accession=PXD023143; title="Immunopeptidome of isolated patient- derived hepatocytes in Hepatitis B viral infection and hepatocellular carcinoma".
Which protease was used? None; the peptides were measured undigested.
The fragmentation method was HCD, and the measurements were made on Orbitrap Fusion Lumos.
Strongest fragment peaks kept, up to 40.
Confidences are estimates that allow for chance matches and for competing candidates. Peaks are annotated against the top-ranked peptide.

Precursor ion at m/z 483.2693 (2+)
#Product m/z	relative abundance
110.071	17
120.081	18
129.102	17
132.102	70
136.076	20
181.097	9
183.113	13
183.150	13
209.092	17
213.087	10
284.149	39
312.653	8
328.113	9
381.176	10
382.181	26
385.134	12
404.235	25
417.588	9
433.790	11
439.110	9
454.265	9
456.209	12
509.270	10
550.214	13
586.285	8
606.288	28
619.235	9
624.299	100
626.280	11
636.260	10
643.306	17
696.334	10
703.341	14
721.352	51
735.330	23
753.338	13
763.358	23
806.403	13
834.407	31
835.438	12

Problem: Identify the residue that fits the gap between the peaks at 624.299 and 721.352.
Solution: Taking the difference yields 97.053, in agreement with proline (P), residue mass 97.053.

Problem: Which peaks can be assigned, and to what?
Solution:
  132.102 y1 +L
  209.092 b2 +(-17.03)-QP
  381.176 b4 +AT
  509.270 b5 +K
  624.299 b6 +D
  312.653 b6++
  721.352 b7 +P
  606.288 b6-H2O
  703.341 b7-H2O
  181.097 a2
  213.087 internal-DP
  454.265 internal-KDPL

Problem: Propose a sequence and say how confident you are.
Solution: (-17.03)-QPATKDPLL [99%]

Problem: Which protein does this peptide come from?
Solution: Protein tweety homolog 3 (TTYH3, Q9C0H2), residues 336 to 344.

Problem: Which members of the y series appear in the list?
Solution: y1.

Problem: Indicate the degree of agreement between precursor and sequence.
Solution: Since the calculated m/z is 483.2688, the error works out to +1.1 ppm.